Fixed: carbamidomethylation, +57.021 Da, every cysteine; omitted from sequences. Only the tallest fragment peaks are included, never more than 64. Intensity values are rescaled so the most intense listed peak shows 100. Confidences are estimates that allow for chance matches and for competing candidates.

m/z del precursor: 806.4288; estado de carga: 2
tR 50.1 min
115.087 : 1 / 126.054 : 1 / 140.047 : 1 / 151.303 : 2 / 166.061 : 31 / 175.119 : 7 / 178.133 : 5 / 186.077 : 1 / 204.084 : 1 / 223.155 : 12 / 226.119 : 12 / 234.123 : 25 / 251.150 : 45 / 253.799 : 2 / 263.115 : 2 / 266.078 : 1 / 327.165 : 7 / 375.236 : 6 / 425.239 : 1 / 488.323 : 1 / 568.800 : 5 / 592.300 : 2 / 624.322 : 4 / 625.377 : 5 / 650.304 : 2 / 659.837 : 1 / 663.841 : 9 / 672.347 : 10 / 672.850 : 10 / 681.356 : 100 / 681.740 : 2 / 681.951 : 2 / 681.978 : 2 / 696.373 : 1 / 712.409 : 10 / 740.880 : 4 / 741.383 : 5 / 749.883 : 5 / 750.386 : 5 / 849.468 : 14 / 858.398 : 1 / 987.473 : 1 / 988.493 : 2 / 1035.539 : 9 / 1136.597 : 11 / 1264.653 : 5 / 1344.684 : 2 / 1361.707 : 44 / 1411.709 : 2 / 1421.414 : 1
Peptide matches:
- IHPQTWHSHISLR, almost certain, 99%
Chemical formula: C73H110N24O18
Monoisotopic mass: 1610.8430 Da
Mass error: +0.0 ppm
Cleavages seen: 11 of 12
Precursor neutral mass: 1610.843 Da
Stretches of unproven order: S11-L12
Matched peaks:
175.119 y1
223.155 a2
226.119 internal-PQ
251.150 b2
327.165 internal-PQT
375.236 y3
425.239 y7^2
488.323 y4
568.800 y9^2
624.322 y10-NH3^2
625.377 y5
650.304 internal-PQTWH
672.347 y11-H2O^2
672.850 y11-NH3^2
681.356 y11^2
712.409 y6
740.880 y12-H2O^2
741.383 y12-H2O^2 iso1
749.883 y12^2
750.386 y12^2 iso1
849.468 y7
987.473 b8
1035.539 y8
1136.597 y9
1264.653 y10
1344.684 y11-NH3
1361.707 y11

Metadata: The sample analysed here came from Nematostella vectensis. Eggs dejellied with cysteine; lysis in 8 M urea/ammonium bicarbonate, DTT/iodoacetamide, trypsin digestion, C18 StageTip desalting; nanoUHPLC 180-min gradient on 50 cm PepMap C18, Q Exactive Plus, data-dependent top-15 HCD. Digestion of the proteins employed trypsin. Fragmentation: HCD.